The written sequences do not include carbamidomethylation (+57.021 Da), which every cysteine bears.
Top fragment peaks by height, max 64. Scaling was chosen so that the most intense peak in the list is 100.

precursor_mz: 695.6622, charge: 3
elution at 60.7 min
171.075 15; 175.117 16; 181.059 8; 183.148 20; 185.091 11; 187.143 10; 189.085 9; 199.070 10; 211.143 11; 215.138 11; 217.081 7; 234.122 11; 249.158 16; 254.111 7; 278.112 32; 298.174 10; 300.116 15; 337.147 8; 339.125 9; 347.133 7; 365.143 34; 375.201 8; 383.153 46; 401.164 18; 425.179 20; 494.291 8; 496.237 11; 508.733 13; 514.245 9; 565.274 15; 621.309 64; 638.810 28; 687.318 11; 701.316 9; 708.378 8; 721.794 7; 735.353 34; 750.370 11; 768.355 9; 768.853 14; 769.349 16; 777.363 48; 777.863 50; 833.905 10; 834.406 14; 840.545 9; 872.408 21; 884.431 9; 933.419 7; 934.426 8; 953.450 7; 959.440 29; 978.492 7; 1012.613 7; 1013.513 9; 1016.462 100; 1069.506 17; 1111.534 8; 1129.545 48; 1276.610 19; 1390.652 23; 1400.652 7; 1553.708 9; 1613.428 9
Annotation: y1 +R at 175.117 | y4 +PYW at 621.309 | y5 +N at 735.353 | y6 +H at 872.408 | y7 +S at 959.440 | y8 +G at 1016.462 | y8++ at 508.733 | y9 +L at 1129.545 | y9++ at 565.274 | y10 +F at 1276.610 | y10++ at 638.810 | y11 +N at 1390.652 | y12 +Y at 1553.708 | y12++ at 777.363 | y13++ +L at 833.905 | y14++ +T at 884.431 | b2 +ES at 217.081 | b9 at 1069.506 | y9-H2O at 1111.534 | y11-NH3++ at 687.318 | y12-H2O++ at 768.355 | y12-NH3++ at 768.853 | b2-H2O at 199.070 | b3-H2O at 300.116 | b4-H2O at 401.164 | b5-H2O at 514.245 | a2 at 189.085 | internal TL-CO at 187.143 | internal TL at 215.138 | internal YN at 278.112 | internal NFL at 375.201 | internal YNF at 425.179 | y12-NH3++ isotope at 769.349 | y12++ isotope at 777.863 | y13++ isotope at 834.406
Best hit: ESTTLYNFLGSHNPYWR [confident, 99%]
Molecular formula: C96H133N25O28; Monoisotopic mass: 2083.9752 Da; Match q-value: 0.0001; Residues whose order the peaks leave open: E1-S2, P14-W16

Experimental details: Digestion of the proteins employed trypsin. Acquisition details: instrument Orbitrap Fusion Lumos, fragmentation HCD.